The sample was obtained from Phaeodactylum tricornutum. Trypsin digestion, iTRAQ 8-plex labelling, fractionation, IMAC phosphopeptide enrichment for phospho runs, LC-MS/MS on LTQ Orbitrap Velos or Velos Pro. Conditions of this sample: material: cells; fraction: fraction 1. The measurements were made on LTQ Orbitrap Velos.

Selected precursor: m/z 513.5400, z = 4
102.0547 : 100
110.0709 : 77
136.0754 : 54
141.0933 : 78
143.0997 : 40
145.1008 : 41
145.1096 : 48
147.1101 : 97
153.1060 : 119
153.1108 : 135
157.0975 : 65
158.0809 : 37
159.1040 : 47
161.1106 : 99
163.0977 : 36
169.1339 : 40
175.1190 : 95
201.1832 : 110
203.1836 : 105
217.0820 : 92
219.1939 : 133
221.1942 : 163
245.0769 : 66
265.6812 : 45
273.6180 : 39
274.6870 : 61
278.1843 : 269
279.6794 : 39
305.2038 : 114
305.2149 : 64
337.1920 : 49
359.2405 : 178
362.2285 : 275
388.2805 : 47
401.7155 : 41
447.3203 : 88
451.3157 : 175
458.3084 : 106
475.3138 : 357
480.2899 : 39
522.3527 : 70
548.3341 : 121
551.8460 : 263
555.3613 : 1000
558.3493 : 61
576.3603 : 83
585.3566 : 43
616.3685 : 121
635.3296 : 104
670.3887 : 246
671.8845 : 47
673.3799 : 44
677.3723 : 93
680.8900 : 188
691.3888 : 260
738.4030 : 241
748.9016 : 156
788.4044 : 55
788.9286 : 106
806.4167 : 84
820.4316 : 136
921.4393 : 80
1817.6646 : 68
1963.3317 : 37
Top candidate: (+304.21)-GLTDEEK(+304.21)DPVALR [confident]
Mods: an iTRAQ 8-plex tag on the N-terminus and an iTRAQ 8-plex tag on K7 | Theoretical neutral mass: 2050.1520 Da | Matched intensity: 65% | Bond coverage: 11 of 12 | Measured neutral mass: 2050.131 Da | Order not fixed by the main ion series: A11-L12
Ions assigned:
m/z 102.0547: immonium E
m/z 175.1190: y1
m/z 217.0820: int TD
m/z 245.0769: int DE
m/z 278.1843: y5++
m/z 305.2149: whole tag
m/z 359.2405: y3
m/z 362.2285: b1
m/z 447.3203: a2
m/z 458.3084: y4
m/z 475.3138: b2
m/z 548.3341: int K(+304.21)D
m/z 551.8460: y7++
m/z 555.3613: y5
m/z 558.3493: b3-H2O
m/z 576.3603: b3
m/z 616.3685: y8++
m/z 670.3887: y6
m/z 671.8845: y9-H2O++
m/z 673.3799: b4-H2O
m/z 677.3723: int EK(+304.21)D
m/z 680.8900: y9++
m/z 691.3888: b4
m/z 738.4030: y10++
m/z 748.9016: b8++
m/z 788.9286: y11++
m/z 806.4167: int DEEK(+304.21)
m/z 820.4316: b5